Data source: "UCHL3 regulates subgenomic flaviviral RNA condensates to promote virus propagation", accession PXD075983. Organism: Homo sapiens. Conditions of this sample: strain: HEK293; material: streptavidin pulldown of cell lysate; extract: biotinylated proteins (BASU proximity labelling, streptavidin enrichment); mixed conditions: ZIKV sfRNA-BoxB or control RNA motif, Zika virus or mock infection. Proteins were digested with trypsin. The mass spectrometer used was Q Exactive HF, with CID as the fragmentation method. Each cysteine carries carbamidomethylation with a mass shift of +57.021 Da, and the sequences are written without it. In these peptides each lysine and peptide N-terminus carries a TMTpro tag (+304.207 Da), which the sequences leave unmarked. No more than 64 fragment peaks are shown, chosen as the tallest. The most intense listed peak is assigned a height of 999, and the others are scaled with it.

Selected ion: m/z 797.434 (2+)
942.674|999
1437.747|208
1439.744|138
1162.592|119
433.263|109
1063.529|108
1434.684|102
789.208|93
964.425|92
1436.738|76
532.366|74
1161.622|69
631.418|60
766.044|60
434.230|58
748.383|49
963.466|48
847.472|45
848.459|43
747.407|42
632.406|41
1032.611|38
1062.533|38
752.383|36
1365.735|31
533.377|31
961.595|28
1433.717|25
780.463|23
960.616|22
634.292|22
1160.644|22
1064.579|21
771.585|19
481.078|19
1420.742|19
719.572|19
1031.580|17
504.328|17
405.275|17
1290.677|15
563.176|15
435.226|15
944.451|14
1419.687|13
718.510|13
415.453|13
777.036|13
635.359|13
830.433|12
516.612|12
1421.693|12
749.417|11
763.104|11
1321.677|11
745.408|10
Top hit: QVVSELAECVR
Confidence: 99%
Modifications: only the fixed ones
Chemical formula: C61[13C]7H117N17[15N]2O22S
Monoisotopic mass: 1592.8517 Da
Share of listed intensity explained: 21%
Cleavages seen: 7 of 10
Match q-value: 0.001
From protein: Gem-associated protein 4 (GEMIN4, P57678)
Protein positions: 374-384
Protein's organism: Homo sapiens
Neutral mass: 1592.853 Da
Order not fixed by the main ion series: S4-E5, C9-R11
Assigned peaks:
942.674|999 ?
1437.747|208 ?
1439.744|138 ?
1162.592|119 ?
433.263|109 b1
1063.529|108 ?
1434.684|102 ?
789.208|93 ?
964.425|92 ?
1436.738|76 ?
532.366|74 b2
1161.622|69 y10
631.418|60 b3
766.044|60 ?
434.230|58 y3
748.383|49 ?
963.466|48 y8
847.472|45 b5
848.459|43 ?
747.407|42 y6
632.406|41 ?
1032.611|38 ?
1062.533|38 y9
752.383|36 ?
1365.735|31 ?
533.377|31 b2+i
961.595|28 ?
1433.717|25 ?
780.463|23 ?
960.616|22 ?
634.292|22 y5
1160.644|22 b8
1064.579|21 ?
771.585|19 ?
481.078|19 ?
1420.742|19 ?
719.572|19 ?
1031.580|17 b7
504.328|17 a2
405.275|17 a1
1290.677|15 ?
563.176|15 ?
435.226|15 y3+i
944.451|14 ?
1419.687|13 ?
718.510|13 ?
415.453|13 ?
777.036|13 ?
635.359|13 ?
830.433|12 b5-17
516.612|12 ?
1421.693|12 ?
749.417|11 ?
763.104|11 ?
1321.677|11 ?
745.408|10 ?